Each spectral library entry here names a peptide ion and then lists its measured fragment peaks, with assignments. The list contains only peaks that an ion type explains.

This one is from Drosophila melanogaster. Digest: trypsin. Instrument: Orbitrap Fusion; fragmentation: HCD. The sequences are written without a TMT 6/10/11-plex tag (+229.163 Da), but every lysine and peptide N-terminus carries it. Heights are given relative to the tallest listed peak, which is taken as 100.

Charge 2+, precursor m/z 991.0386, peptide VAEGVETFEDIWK
120.081	9	immonium F
159.092	4	immonium W
230.170	100	tag ion
301.243	24	a1+
329.238	32	b1+
372.280	4	a2+
376.275	55	y1+
400.275	19	b2+
493.192	3	int(TFED)
501.323	8	a3+
529.318	22	b3+
562.355	33	y2+
586.339	19	b4+
657.412	9	a5+
675.439	29	y3+
685.407	21	b5+
786.454	3	a6+
790.466	10	y4+
814.449	17	b6+
915.498	9	b7+
919.510	5	y5+
1062.567	4	b8+
1066.576	5	y6+
1167.625	5	y7+
1168.627	5	y7+ M+1
1191.610	3	b9+
1192.614	4	b9+ M+1
1296.666	4	y8+
1297.669	5	y8+ M+1
1306.635	22	b10+
1307.638	24	b10+ M+1
1419.720	5	b11+
1420.724	6	b11+ M+1
1452.754	4	y10+
1453.760	5	y10+ M+1
1652.836	4	y12+
1653.840	6	y12+ M+1
P(correct): 99%

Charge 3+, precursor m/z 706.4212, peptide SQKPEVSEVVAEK
227.103	4	int(PE)
230.170	100	tag ion
317.202	11	b1+
376.275	50	y1+
401.763	20	b3++
417.266	5	a2+
445.261	11	b2+
505.318	32	y2+
514.810	45	b5++
564.345	18	b6++
576.355	62	y3+
607.861	18	b7++
663.377	6	b8-H2O++
663.878	7	b8-H2O++ M+1
672.382	67	b8++
672.884	79	b8++ M+1
675.424	45	y4+
700.750	11	p-NH3+++
721.917	31	b9++
722.418	43	b9++ M+1
771.451	13	b10++
771.952	22	b10++ M+1
774.492	18	y5+
802.519	12	b3+
806.969	5	b11++
807.471	10	b11++ M+1
871.488	4	b12++
871.992	5	b12++ M+1
903.536	8	y6+
972.558	11	y7-H2O+
990.567	17	y7+
1028.616	4	b5+
1089.636	6	y8+
1090.639	6	y8+ M+1
1315.730	12	y10+
1316.733	16	y10+ M+1
1343.757	5	b8+
1344.760	6	b8+ M+1
P(correct): 99%

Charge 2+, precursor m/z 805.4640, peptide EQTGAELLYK
136.076	3	immonium Y
230.170	100	tag ion
258.109	3	int(GAE)
331.218	25	a1+
359.157	3	int(TGAE)
359.213	51	b1+
371.193	2	int(GAEL)
376.276	58	y1+
459.277	12	a2+
487.272	37	b2+
539.340	55	y2+
560.325	11	a3+
570.309	3	b3-H2O+
588.320	18	b3+
645.341	20	b4+
652.424	33	y3+
688.384	12	a5+
716.379	28	b5+
765.508	24	y4+
796.460	10	p-H2O++
796.957	11	p-NH3++
817.426	13	a6+
827.411	2	b6-H2O+
845.422	75	b6+
876.541	3	y5-H2O+
894.551	12	y5+
930.511	8	a7+
940.496	2	b7-H2O+
958.506	55	b7+
965.588	7	y6+
1022.610	17	y7+
1043.595	5	a8+
1071.590	36	b8+
1123.658	14	y8+
1206.659	3	a9+
1234.656	10	b9+
1251.719	8	y9+
P(correct): 99%

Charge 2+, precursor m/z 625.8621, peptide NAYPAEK
230.170	78	tag ion
316.218	11	a1+
344.213	40	b1+
376.276	33	y1+
387.255	24	a2+
415.250	60	b2+
505.319	14	y2+
550.319	23	a3+
561.287	3	b3-NH3+
576.356	8	y3+
578.314	59	b3+
616.857	13	p-H2O++
673.409	100	y4+
746.404	6	b5+
836.473	18	y5+
847.452	3	a6+
875.446	9	b6+
907.510	11	y6+
P(correct): 99%

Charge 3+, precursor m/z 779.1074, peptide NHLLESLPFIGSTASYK
120.081	7	immonium F
136.076	11	immonium Y
217.134	49	int(PF-CO)
230.170	33	tag ion
241.140	10	b2++
245.128	46	int(PF)
297.682	41	b3++
344.213	11	b1+
354.224	28	b4++
358.213	8	int(LPF)
376.276	65	y1+
415.234	6	int(PFIG)
418.745	43	b5++
453.256	100	b6-H2O++
453.276	8	a2+
462.261	61	b6++
481.272	71	b2+
509.798	31	b7-H2O++
518.803	9	b7++
539.339	39	y2+
566.362	8	a3+
567.330	11	b8++
594.357	58	b3+
626.372	70	y3+
697.409	48	y4+
707.441	30	b4+
798.457	26	y5+
836.484	36	b5+
885.489	24	y6+
895.521	6	a6+
905.505	44	b6-H2O+
923.516	37	b6+
942.510	76	y7+
1008.605	14	a7+
1018.589	29	b7-H2O+
1036.600	30	b7+
1055.594	19	y8+
1202.662	6	y9+
1299.716	14	y10+
P(correct): 99%